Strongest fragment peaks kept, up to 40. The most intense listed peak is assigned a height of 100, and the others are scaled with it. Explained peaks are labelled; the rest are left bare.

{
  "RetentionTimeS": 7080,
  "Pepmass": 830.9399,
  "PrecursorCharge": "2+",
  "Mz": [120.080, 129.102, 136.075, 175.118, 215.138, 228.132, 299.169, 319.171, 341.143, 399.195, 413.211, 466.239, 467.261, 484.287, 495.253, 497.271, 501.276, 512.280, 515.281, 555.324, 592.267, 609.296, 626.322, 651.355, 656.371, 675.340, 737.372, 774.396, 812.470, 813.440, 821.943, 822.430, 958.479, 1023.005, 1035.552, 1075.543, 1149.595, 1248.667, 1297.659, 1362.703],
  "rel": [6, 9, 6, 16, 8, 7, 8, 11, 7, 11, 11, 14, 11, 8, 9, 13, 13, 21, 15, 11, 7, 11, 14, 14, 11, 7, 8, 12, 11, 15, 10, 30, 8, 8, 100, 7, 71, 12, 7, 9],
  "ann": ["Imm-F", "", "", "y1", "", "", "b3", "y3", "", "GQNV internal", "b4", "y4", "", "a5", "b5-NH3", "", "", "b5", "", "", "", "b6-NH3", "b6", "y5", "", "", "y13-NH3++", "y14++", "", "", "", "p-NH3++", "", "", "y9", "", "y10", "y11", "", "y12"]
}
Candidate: IGQNVNPSSIK[Carbamidomethyl]FSGR, probability 0.90
Modified residues: carbamidomethylation on K11; Monoisotopic mass: 1659.8693 Da; Mass error: -2.4 ppm; Bond coverage: 9 of 14; Neutral mass: 1659.865 Da; Residues the ladder does not order: G2-Q3, P7-I10, S13-G14

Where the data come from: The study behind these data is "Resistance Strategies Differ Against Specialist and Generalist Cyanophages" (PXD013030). Sample conditions: organism: Synechococcus; treatment: cyanophage infection. Digestion: trypsin. For these measurements the instrument was Q Exactive and fragmentation was done by HCD.